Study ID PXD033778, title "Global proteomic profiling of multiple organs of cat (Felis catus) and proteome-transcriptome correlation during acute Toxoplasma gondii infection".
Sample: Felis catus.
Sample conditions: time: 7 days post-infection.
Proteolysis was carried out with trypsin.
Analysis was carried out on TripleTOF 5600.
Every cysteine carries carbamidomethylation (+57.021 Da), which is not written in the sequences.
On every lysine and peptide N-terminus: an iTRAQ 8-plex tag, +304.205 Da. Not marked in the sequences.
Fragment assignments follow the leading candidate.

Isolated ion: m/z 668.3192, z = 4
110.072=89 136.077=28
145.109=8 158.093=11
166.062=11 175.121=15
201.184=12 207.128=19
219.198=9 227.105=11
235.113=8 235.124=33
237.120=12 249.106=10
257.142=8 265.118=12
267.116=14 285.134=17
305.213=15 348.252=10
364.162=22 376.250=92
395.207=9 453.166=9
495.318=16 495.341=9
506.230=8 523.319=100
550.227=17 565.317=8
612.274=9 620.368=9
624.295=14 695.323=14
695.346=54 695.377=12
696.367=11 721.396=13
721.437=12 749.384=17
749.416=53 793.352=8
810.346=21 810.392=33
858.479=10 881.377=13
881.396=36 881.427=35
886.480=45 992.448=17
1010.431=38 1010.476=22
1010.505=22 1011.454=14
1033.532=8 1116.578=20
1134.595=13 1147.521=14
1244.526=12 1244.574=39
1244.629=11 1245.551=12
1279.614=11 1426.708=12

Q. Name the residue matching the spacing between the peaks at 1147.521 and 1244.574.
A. For a gap of 97.053, the match is proline (P), with residue mass 97.053.

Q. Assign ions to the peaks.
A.
- 175.121: y1 +R
- 395.207: y3 +GY
- 695.346: y6 +ATQ
- 881.396: y8 +AD
- 1147.521: y10 +HE
- 1244.574: y11 +P
- 376.250: b1 +A
- 523.319: b2 +F
- 620.368: b3 +P
- 749.416: b4 +E
- 886.480: b5 +H
- 1033.532: b6 +F
- 1134.595: b7 +T
- 1426.708: b9 +YE
- 158.093: y1-NH3
- 506.230: y4-NH3
- 793.352: y7-NH3
- 992.448: y9-H2O
- 810.346: y14-H2O++
- 1116.578: b7-H2O
- 348.252: a1
- 495.318: a2
- 858.479: a5
- 227.105: int(PE)
- 257.142: int(HF-CO)
- 265.118: int(TY)
- 285.134: int(HF)
- 364.162: int(PEH)
- 550.227: int(PHEAD)
- 110.072: imm. H
- 136.077: imm. Y
- 305.213: cleaved tag

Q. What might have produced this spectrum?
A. AFPEHFTYEPHEADATQGYR (0.99)

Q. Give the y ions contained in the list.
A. y1, y3, y6, y8, y10 and y11.

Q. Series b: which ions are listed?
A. b1, b2, b3, b4, b5, b6, b7 and b9.

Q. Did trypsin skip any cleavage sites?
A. None present.

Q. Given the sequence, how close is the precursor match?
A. The deviation from the calculated m/z of 668.3186 is +0.9 ppm.